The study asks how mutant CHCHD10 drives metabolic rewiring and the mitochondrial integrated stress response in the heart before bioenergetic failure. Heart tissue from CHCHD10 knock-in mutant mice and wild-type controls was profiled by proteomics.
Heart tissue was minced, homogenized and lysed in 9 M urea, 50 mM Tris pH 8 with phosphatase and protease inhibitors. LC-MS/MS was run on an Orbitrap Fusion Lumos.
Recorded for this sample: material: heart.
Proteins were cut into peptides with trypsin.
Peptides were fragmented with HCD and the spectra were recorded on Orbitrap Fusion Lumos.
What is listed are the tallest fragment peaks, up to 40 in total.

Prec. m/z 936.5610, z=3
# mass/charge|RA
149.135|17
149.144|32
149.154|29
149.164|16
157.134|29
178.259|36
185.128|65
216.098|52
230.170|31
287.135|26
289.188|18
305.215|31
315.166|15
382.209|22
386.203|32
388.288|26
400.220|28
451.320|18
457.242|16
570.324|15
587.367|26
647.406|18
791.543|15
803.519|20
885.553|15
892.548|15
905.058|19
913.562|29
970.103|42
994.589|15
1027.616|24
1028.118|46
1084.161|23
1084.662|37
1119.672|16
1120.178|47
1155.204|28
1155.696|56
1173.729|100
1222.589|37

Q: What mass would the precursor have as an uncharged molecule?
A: In daltons, 2806.661, from (m/z − 1.00728) × 3.

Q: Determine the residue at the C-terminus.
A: It is lysine (K).

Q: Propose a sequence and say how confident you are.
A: IASQVAALDLGYK[+304.2071]PGVEAIRK[+304.2071] - 0.99

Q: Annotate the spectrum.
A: 451.320 (y1 +K[+304.2071]); 791.543 (y4 +AIR); 1173.729 (y8); 587.367 (y8²⁺); 803.519 (y9²⁺ +K[+304.2071]); 913.562 (y11²⁺ +GY); 970.103 (y12²⁺ +L); 1027.616 (y13²⁺ +D); 1084.161 (y14²⁺ +L); 1119.672 (y15²⁺ +A); 1155.204 (y16²⁺ +A); 185.128 (b2 +IA); 400.220 (b4 +SQ); 570.324 (b6 +VA); 382.209 (b4-H2O); 157.134 (a2); 216.098 (internal-SQ); 287.135 (internal-ASQ); 315.166 (internal-SQV); 386.203 (internal-ASQV); 305.215 (intact tag); 1028.118 (y13²⁺ 13C); 1084.662 (y14²⁺ 13C); 1155.696 (y16²⁺ 13C)

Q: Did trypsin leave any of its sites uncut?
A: It contains 1, located after R20.

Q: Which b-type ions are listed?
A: b2, b4 and b6.